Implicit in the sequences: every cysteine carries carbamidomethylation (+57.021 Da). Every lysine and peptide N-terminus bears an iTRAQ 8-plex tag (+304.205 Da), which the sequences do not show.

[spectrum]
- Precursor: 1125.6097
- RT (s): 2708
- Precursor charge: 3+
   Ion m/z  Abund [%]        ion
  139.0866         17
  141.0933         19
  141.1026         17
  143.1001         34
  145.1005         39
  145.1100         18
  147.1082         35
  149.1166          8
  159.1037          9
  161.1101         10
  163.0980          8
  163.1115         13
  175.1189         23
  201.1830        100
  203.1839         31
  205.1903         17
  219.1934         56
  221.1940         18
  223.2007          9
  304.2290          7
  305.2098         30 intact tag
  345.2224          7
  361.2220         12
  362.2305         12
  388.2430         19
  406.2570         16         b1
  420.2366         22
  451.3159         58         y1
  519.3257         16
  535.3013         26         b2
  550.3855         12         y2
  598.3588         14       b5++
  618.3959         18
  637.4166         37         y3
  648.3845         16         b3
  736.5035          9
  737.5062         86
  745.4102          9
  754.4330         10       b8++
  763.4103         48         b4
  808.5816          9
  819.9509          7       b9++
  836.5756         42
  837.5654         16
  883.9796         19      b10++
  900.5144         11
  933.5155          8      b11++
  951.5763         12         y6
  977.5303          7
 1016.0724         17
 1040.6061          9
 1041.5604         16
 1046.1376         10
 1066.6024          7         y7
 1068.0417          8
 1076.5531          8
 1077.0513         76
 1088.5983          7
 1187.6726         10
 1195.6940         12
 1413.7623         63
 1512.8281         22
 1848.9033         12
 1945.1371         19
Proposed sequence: TEIDKPSQMQVTDVQDNSISVK
Assignment confidence: very high, 99%
Alternative assignments: none close
Mods: only the fixed ones; Monoisotopic mass: 3373.8167 Da; Mass error: -2.8 ppm; Intensity explained: 23%; Cleavages seen: 14 of 21; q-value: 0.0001; Residues the ladder does not order: P6-Q8, T12-Q15, N17-I19

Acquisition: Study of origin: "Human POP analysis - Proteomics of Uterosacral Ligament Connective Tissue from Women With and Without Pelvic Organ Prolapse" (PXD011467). Sample: Homo sapiens. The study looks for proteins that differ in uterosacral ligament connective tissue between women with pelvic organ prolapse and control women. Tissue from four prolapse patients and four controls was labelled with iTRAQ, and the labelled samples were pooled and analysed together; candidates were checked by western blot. Recorded for this sample: material: uterosacral ligament connective tissue. Digested with trypsin. Analysis was carried out on Q Exactive.